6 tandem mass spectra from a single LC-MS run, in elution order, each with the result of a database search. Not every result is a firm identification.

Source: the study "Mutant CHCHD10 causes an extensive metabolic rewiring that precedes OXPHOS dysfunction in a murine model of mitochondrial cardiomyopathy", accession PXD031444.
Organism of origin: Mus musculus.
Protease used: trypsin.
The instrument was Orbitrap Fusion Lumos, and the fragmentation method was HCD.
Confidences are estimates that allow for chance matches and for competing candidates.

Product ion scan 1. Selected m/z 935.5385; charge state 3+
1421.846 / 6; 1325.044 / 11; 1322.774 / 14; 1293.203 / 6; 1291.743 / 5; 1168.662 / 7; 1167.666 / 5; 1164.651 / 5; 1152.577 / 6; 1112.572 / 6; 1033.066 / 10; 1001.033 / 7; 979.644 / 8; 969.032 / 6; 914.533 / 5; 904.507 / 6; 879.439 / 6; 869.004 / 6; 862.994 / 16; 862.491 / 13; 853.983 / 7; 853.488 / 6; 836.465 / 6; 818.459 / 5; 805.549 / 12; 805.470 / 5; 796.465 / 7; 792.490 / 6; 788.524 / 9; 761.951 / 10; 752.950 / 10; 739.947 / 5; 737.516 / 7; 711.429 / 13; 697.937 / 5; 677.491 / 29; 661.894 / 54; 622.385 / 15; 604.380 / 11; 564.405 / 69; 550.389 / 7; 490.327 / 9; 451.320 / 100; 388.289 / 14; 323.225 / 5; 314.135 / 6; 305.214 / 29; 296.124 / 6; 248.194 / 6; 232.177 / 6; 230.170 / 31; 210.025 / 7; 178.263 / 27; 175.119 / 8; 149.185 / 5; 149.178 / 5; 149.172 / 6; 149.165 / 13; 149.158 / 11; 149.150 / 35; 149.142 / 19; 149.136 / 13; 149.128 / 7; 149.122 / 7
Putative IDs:
1. [TMTpro]-K[TMTpro]LELDDVTSNM[Oxidation]EQIIK[TMTpro] (secure)
Labelled peaks:
1421.846 / 6 b(7)+; 1325.044 / 11 unassigned; 1322.774 / 14 b(6)+; 1293.203 / 6 unassigned; 1291.743 / 5 unassigned; 1168.662 / 7 unassigned; 1167.666 / 5 unassigned; 1164.651 / 5 unassigned; 1152.577 / 6 unassigned; 1112.572 / 6 unassigned; 1033.066 / 10 unassigned; 1001.033 / 7 unassigned; 979.644 / 8 b(3)+; 969.032 / 6 unassigned; 914.533 / 5 unassigned; 904.507 / 6 unassigned; 879.439 / 6 unassigned; 869.004 / 6 unassigned; 862.994 / 16 b(10)++ 13C; 862.491 / 13 b(10)++; 853.983 / 7 b(10)-NH3++; 853.488 / 6 b(10)-H2O++; 836.465 / 6 unassigned; 818.459 / 5 unassigned; 805.549 / 12 y(4)+; 805.470 / 5 b(9)++; 796.465 / 7 b(9)-H2O++; 792.490 / 6 unassigned; 788.524 / 9 y(4)-NH3+; 761.951 / 10 b(8)++; 752.950 / 10 b(8)-H2O++; 739.947 / 5 unassigned; 737.516 / 7 b(1)+; 711.429 / 13 b(7)++; 697.937 / 5 unassigned; 677.491 / 29 y(3)+; 661.894 / 54 b(6)++; 622.385 / 15 unassigned; 604.380 / 11 b(5)++; 564.405 / 69 y(2)+; 550.389 / 7 unassigned; 490.327 / 9 b(3)++; 451.320 / 100 y(1)+; 388.289 / 14 unassigned; 323.225 / 5 unassigned; 314.135 / 6 unassigned; 305.214 / 29 tag ion; 296.124 / 6 unassigned; 248.194 / 6 unassigned; 232.177 / 6 unassigned; 230.170 / 31 unassigned; 210.025 / 7 unassigned; 178.263 / 27 unassigned; 175.119 / 8 unassigned; 149.185 / 5 unassigned; 149.178 / 5 unassigned; 149.172 / 6 unassigned; 149.165 / 13 unassigned; 149.158 / 11 unassigned; 149.150 / 35 unassigned; 149.142 / 19 unassigned; 149.136 / 13 unassigned; 149.128 / 7 unassigned; 149.122 / 7 unassigned

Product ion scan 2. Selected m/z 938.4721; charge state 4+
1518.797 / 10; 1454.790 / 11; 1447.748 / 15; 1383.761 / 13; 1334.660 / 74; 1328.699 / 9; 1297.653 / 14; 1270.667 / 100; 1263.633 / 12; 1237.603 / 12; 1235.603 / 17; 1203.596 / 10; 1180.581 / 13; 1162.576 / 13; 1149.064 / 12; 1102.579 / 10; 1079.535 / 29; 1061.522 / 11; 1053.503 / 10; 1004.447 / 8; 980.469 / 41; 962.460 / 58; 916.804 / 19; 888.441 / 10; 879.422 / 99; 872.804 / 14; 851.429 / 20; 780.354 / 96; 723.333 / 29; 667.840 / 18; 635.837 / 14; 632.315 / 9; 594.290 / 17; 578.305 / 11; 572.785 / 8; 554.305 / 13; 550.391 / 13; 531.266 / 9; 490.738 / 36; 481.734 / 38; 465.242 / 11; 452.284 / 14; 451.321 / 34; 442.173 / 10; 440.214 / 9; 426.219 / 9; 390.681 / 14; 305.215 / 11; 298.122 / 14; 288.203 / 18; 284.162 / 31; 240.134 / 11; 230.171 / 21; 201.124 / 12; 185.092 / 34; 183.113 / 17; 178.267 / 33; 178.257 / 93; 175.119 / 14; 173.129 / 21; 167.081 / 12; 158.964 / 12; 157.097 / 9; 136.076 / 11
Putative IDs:
1. [TMTpro]-C[Carbamidomethyl]EEGVTVTTPSMSGAGSYLALPALTNM[Oxidation]HHELR with an M+1 precursor (probable)
Labelled peaks:
1518.797 / 10 y(13)+; 1454.790 / 11 y(13)-CH4SO+; 1447.748 / 15 y(12)+; 1383.761 / 13 unassigned; 1334.660 / 74 y(11)+; 1328.699 / 9 unassigned; 1297.653 / 14 unassigned; 1270.667 / 100 y(11)-CH4SO+; 1263.633 / 12 b(9)-H2O+; 1237.603 / 12 y(10)+; 1235.603 / 17 unassigned; 1203.596 / 10 unassigned; 1180.581 / 13 b(8)+; 1162.576 / 13 b(8)-H2O+; 1149.064 / 12 unassigned; 1102.579 / 10 y(9)-CH4SO+; 1079.535 / 29 b(7)+; 1061.522 / 11 b(7)-H2O+; 1053.503 / 10 y(8)+; 1004.447 / 8 unassigned; 980.469 / 41 b(6)+; 962.460 / 58 b(6)-H2O+; 916.804 / 19 unassigned; 888.441 / 10 y(7)-CH4SO+; 879.422 / 99 b(5)+; 872.804 / 14 unassigned; 851.429 / 20 a(5)+; 780.354 / 96 b(4)+; 723.333 / 29 b(3)+; 667.840 / 18 y(11)++; 635.837 / 14 y(11)-CH4SO++; 632.315 / 9 unassigned; 594.290 / 17 b(2)+; 578.305 / 11 unassigned; 572.785 / 8 unassigned; 554.305 / 13 y(4)+; 550.391 / 13 unassigned; 531.266 / 9 unassigned; 490.738 / 36 unassigned; 481.734 / 38 unassigned; 465.242 / 11 b(1)+; 452.284 / 14 unassigned; 451.321 / 34 unassigned; 442.173 / 10 unassigned; 440.214 / 9 unassigned; 426.219 / 9 unassigned; 390.681 / 14 unassigned; 305.215 / 11 tag ion; 298.122 / 14 unassigned; 288.203 / 18 y(2)+; 284.162 / 31 unassigned; 240.134 / 11 unassigned; 230.171 / 21 unassigned; 201.124 / 12 int. VT; 185.092 / 34 int. PS; 183.113 / 17 int. VT-H2O; 178.267 / 33 unassigned; 178.257 / 93 unassigned; 175.119 / 14 y(1)+; 173.129 / 21 int. VT-CO; 167.081 / 12 int. PS-H2O; 158.964 / 12 unassigned; 157.097 / 9 int. GV; 136.076 / 11 Imm-Y

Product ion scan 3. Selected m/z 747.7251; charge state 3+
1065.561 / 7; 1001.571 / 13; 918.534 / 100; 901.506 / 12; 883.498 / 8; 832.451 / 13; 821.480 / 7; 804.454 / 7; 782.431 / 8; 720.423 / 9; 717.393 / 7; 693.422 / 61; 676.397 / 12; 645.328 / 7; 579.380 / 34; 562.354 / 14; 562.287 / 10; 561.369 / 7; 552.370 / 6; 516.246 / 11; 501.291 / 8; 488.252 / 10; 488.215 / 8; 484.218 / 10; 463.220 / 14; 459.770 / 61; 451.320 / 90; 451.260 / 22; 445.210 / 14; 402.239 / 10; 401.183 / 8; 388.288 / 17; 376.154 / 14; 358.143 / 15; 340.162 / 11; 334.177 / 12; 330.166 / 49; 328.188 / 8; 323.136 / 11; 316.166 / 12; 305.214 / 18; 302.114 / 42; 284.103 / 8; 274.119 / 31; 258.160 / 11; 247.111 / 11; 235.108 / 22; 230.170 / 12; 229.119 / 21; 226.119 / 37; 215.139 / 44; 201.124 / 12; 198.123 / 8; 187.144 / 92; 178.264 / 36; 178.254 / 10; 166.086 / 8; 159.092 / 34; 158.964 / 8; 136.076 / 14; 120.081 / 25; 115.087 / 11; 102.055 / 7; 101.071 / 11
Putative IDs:
1. TIDWVSFVEVM[Oxidation]PQNQK[TMTpro] (secure)
Labelled peaks:
1065.561 / 7 y(6)+; 1001.571 / 13 y(6)-CH4SO+; 918.534 / 100 y(5)+; 901.506 / 12 y(5)-NH3+; 883.498 / 8 unassigned; 832.451 / 13 unassigned; 821.480 / 7 y(4)+; 804.454 / 7 y(4)-NH3+; 782.431 / 8 unassigned; 720.423 / 9 unassigned; 717.393 / 7 unassigned; 693.422 / 61 y(3)+; 676.397 / 12 y(3)-NH3+; 645.328 / 7 unassigned; 579.380 / 34 y(2)+; 562.354 / 14 y(2)-NH3+; 562.287 / 10 unassigned; 561.369 / 7 y(2)-H2O+; 552.370 / 6 unassigned; 516.246 / 11 b(4)+; 501.291 / 8 unassigned; 488.252 / 10 a(4)+; 488.215 / 8 int. DWVS; 484.218 / 10 unassigned; 463.220 / 14 int. SFVE; 459.770 / 61 y(5)++; 451.320 / 90 y(1)+; 451.260 / 22 y(5)-NH3++; 445.210 / 14 unassigned; 402.239 / 10 unassigned; 401.183 / 8 int. DWV; 388.288 / 17 unassigned; 376.154 / 14 int. EVM[Oxidation]; 358.143 / 15 int. EVM[Oxidation]-H2O; 340.162 / 11 int. PQN; 334.177 / 12 int. VSF; 330.166 / 49 b(3)+; 328.188 / 8 int. VEV; 323.136 / 11 unassigned; 316.166 / 12 int. VSF-H2O; 305.214 / 18 tag ion; 302.114 / 42 int. DW; 284.103 / 8 unassigned; 274.119 / 31 int. DW-CO; 258.160 / 11 unassigned; 247.111 / 11 int. VM[Oxidation]; 235.108 / 22 int. SF; 230.170 / 12 unassigned; 229.119 / 21 int. ID; 226.119 / 37 int. PQ; 215.139 / 44 b(2)+; 201.124 / 12 int. ID-CO; 198.123 / 8 int. PQ-CO; 187.144 / 92 a(2)+; 178.264 / 36 unassigned; 178.254 / 10 unassigned; 166.086 / 8 unassigned; 159.092 / 34 Imm-W; 158.964 / 8 unassigned; 136.076 / 14 unassigned; 120.081 / 25 Imm-F; 115.087 / 11 unassigned; 102.055 / 7 Imm-E; 101.071 / 11 Imm-Q

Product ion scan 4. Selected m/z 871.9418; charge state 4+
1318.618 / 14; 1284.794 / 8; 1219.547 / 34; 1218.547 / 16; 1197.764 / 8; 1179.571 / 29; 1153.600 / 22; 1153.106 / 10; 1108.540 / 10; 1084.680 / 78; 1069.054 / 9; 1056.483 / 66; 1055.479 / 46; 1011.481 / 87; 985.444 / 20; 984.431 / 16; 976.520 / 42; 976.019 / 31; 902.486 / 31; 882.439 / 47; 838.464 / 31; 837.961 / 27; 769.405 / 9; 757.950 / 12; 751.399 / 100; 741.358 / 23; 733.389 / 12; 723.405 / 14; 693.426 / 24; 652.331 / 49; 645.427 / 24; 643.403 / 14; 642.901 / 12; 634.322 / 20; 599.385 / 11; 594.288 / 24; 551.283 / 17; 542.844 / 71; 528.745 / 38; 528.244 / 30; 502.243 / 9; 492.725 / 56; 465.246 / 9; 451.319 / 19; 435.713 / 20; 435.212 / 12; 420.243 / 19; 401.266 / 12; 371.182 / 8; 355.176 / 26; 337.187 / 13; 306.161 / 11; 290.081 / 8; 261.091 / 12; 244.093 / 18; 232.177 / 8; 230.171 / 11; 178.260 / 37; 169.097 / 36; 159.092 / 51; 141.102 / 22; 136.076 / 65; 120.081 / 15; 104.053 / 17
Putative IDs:
1. [TMTpro]-DMTVMEPAPAWFEC[Carbamidomethyl]ETSIPSVRPPK[TMTpro] with an M+1 precursor (probable)
Labelled peaks:
1318.618 / 14 unassigned; 1284.794 / 8 y(9)+; 1219.547 / 34 unassigned; 1218.547 / 16 unassigned; 1197.764 / 8 y(8)+; 1179.571 / 29 b(8)+; 1153.600 / 22 y(17)++ 13C; 1153.106 / 10 y(17)++; 1108.540 / 10 b(7)+; 1084.680 / 78 y(7)+; 1069.054 / 9 y(15)++; 1056.483 / 66 unassigned; 1055.479 / 46 unassigned; 1011.481 / 87 b(6)+; 985.444 / 20 unassigned; 984.431 / 16 unassigned; 976.520 / 42 y(14)++ 13C; 976.019 / 31 y(14)++; 902.486 / 31 y(13)++; 882.439 / 47 b(5)+; 838.464 / 31 y(12)++ 13C; 837.961 / 27 y(12)++; 769.405 / 9 unassigned; 757.950 / 12 y(11)++; 751.399 / 100 b(4)+; 741.358 / 23 unassigned; 733.389 / 12 b(4)-H2O+; 723.405 / 14 a(4)+; 693.426 / 24 y(10)++; 652.331 / 49 b(3)+; 645.427 / 24 y(3)+; 643.403 / 14 y(9)++ 13C; 642.901 / 12 y(9)++; 634.322 / 20 b(3)-H2O+; 599.385 / 11 y(8)++; 594.288 / 24 unassigned; 551.283 / 17 b(2)+; 542.844 / 71 y(7)++; 528.745 / 38 unassigned; 528.244 / 30 unassigned; 502.243 / 9 int. PAWF; 492.725 / 56 unassigned; 465.246 / 9 unassigned; 451.319 / 19 y(1)+; 435.713 / 20 unassigned; 435.212 / 12 unassigned; 420.243 / 19 b(1)+; 401.266 / 12 y(4)++; 371.182 / 8 unassigned; 355.176 / 26 int. PAW; 337.187 / 13 int. PAPA; 306.161 / 11 unassigned; 290.081 / 8 int. EC[Carbamidomethyl]; 261.091 / 12 int. ME; 244.093 / 18 unassigned; 232.177 / 8 unassigned; 230.171 / 11 unassigned; 178.260 / 37 unassigned; 169.097 / 36 int. PA; 159.092 / 51 Imm-W; 141.102 / 22 int. PA-CO; 136.076 / 65 unassigned; 120.081 / 15 Imm-F; 104.053 / 17 Imm-M

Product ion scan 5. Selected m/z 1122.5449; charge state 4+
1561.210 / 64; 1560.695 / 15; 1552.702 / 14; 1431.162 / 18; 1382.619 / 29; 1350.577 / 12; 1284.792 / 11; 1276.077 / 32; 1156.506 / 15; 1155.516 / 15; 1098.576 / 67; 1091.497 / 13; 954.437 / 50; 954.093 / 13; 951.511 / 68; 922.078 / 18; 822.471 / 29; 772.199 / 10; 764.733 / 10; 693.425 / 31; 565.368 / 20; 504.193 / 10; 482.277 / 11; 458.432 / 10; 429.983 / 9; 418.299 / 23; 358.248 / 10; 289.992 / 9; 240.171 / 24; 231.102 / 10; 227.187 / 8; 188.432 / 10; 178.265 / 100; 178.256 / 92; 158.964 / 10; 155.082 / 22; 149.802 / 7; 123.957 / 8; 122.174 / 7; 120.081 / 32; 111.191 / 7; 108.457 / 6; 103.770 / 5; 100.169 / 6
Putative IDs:
1. [TMTpro]-LFQEEFPGIPYPPDAAVEC[Carbamidomethyl]HRGEC[Carbamidomethyl]QSEGVLFFQGNR with an M+2 precursor (probable)
Labelled peaks:
1561.210 / 64 unassigned; 1560.695 / 15 y(27)++; 1552.702 / 14 unassigned; 1431.162 / 18 unassigned; 1382.619 / 29 unassigned; 1350.577 / 12 unassigned; 1284.792 / 11 unassigned; 1276.077 / 32 y(22)++; 1156.506 / 15 unassigned; 1155.516 / 15 y(19)++; 1098.576 / 67 b(6)+; 1091.497 / 13 unassigned; 954.437 / 50 unassigned; 954.093 / 13 y(25)+++; 951.511 / 68 b(5)+; 922.078 / 18 unassigned; 822.471 / 29 b(4)+; 772.199 / 10 unassigned; 764.733 / 10 unassigned; 693.425 / 31 b(3)+; 565.368 / 20 b(2)+; 504.193 / 10 unassigned; 482.277 / 11 unassigned; 458.432 / 10 unassigned; 429.983 / 9 unassigned; 418.299 / 23 b(1)+; 358.248 / 10 unassigned; 289.992 / 9 unassigned; 240.171 / 24 unassigned; 231.102 / 10 unassigned; 227.187 / 8 unassigned; 188.432 / 10 unassigned; 178.265 / 100 unassigned; 178.256 / 92 unassigned; 158.964 / 10 unassigned; 155.082 / 22 unassigned; 149.802 / 7 unassigned; 123.957 / 8 unassigned; 122.174 / 7 unassigned; 120.081 / 32 Imm-F; 111.191 / 7 unassigned; 108.457 / 6 unassigned; 103.770 / 5 unassigned; 100.169 / 6 unassigned

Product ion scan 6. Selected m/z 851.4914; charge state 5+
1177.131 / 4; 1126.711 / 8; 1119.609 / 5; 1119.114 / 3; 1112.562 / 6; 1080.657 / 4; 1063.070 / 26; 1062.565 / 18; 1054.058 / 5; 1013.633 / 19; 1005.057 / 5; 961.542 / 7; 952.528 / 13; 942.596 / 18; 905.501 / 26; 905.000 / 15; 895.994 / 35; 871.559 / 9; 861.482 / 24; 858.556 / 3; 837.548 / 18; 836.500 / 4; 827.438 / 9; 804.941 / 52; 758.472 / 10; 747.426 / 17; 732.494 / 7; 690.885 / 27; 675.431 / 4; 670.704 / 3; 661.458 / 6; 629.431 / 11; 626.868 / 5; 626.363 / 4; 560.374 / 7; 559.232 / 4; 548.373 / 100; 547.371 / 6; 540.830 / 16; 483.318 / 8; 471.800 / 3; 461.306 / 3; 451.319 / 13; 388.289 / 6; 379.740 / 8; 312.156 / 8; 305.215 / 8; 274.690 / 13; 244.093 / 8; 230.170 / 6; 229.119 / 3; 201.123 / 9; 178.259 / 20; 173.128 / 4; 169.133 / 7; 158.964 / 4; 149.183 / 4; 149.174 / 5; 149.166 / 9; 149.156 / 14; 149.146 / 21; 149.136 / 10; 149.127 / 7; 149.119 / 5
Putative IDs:
1. [TMTpro]-DK[TMTpro]LDGNELDLSLSDLN[Deamidated]EVPVK[TMTpro]ELAALPK[TMTpro] (favoured)
2. [TMTpro]-DK[TMTpro]LDGNELDLSLSDLNEVPVK[TMTpro]ELAALPK[TMTpro] with an M+1 precursor (outside chance)
Either deamidation, or the instrument picked a heavier isotope.
Labelled peaks, assuming the first:
1177.131 / 4 unassigned; 1126.711 / 8 unassigned; 1119.609 / 5 b(15)++ 13C; 1119.114 / 3 b(15)++; 1112.562 / 6 unassigned; 1080.657 / 4 b(4)+; 1063.070 / 26 b(14)++ 13C; 1062.565 / 18 b(14)++; 1054.058 / 5 b(14)-NH3++; 1013.633 / 19 unassigned; 1005.057 / 5 b(13)++; 961.542 / 7 b(12)++; 952.528 / 13 b(12)-H2O++; 942.596 / 18 y(12)-H2O++; 905.501 / 26 b(11)++ 13C; 905.000 / 15 b(11)++; 895.994 / 35 b(11)-H2O++; 871.559 / 9 int. PVK[TMTpro]EL; 861.482 / 24 b(10)++; 858.556 / 3 unassigned; 837.548 / 18 y(10)++; 836.500 / 4 unassigned; 827.438 / 9 unassigned; 804.941 / 52 b(9)++; 758.472 / 10 int. PVK[TMTpro]E; 747.426 / 17 b(8)++; 732.494 / 7 y(4)+; 690.885 / 27 b(7)++; 675.431 / 4 unassigned; 670.704 / 3 unassigned; 661.458 / 6 y(3)+; 629.431 / 11 int. PVK[TMTpro]; 626.868 / 5 b(6)++ 13C; 626.363 / 4 b(6)++; 560.374 / 7 unassigned; 559.232 / 4 unassigned; 548.373 / 100 y(2)+; 547.371 / 6 unassigned; 540.830 / 16 b(4)++; 483.318 / 8 b(3)++; 471.800 / 3 unassigned; 461.306 / 3 unassigned; 451.319 / 13 y(1)+; 388.289 / 6 unassigned; 379.740 / 8 unassigned; 312.156 / 8 unassigned; 305.215 / 8 tag ion; 274.690 / 13 y(2)++; 244.093 / 8 int. NE; 230.170 / 6 unassigned; 229.119 / 3 int. LD; 201.123 / 9 int. LS; 178.259 / 20 unassigned; 173.128 / 4 int. LS-CO; 169.133 / 7 unassigned; 158.964 / 4 unassigned; 149.183 / 4 unassigned; 149.174 / 5 unassigned; 149.166 / 9 unassigned; 149.156 / 14 unassigned; 149.146 / 21 unassigned; 149.136 / 10 unassigned; 149.127 / 7 unassigned; 149.119 / 5 unassigned